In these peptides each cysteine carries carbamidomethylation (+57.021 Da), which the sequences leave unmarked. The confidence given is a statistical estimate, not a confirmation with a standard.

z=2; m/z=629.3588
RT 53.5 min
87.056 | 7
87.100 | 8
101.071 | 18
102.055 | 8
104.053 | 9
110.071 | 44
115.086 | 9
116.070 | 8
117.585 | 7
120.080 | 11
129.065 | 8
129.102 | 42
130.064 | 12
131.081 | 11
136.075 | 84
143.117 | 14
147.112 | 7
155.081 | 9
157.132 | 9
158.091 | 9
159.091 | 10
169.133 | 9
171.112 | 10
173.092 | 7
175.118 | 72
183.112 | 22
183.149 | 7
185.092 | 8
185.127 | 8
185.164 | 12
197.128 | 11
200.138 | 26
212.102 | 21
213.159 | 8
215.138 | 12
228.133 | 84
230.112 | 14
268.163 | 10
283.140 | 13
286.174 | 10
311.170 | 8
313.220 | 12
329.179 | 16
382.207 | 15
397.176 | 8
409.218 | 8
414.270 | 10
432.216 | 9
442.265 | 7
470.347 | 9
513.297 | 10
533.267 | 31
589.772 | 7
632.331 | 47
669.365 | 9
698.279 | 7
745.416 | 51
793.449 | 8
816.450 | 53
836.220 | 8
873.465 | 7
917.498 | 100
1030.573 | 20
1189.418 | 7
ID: AGVITAIVTQER
Certainty: very high
PTMs: none; Theoretical neutral mass: 1256.7089 Da; Cleavages seen: 9 of 11; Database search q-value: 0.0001; Species: Nitrospira moscoviensis; Order taken from the database: A1-G2, Q10-E11
Ion assignments: 101.071 -> a(2), 102.055 -> immonium E, 129.065 -> b(2), 155.081 -> internal TA-H2O, 157.132 -> internal AI-CO, 158.091 -> y(1)-NH3, 173.092 -> internal TA, 175.118 -> y(1), 185.127 -> internal AI, 185.164 -> internal VI-CO, 197.128 -> internal IT-H2O, 200.138 -> a(3), 212.102 -> internal TQ-H2O, 213.159 -> internal VI, 215.138 -> internal IT, 228.133 -> b(3), 230.112 -> internal TQ, 268.163 -> internal ITA-H2O, 286.174 -> internal ITA, 311.170 -> internal VTQ-H2O, 329.179 -> internal VTQ, 414.270 -> a(5), 432.216 -> y(3), 442.265 -> b(5), 513.297 -> b(6), 533.267 -> y(4), 632.331 -> y(5), 745.416 -> y(6), 816.450 -> y(7), 917.498 -> y(8), 1030.573 -> y(9)

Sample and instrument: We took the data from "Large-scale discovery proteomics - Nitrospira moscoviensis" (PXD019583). Species sampled: Nitrospira moscoviensis. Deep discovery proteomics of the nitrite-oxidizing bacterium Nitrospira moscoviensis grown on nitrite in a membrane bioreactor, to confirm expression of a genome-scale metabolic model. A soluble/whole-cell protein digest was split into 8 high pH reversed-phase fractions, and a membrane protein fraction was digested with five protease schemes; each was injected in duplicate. Sample conditions: run type: fraction series; strain: M-1; genome: NZ_CP011801.1; material: cells; medium: NOB mineral salts medium with nitrite; setting: membrane bioreactor, steady state; extract: soluble protein fraction, high pH reversed-phase fractionated; fraction: high pH fraction 4. The protease used was trypsin. Measured on Q Exactive.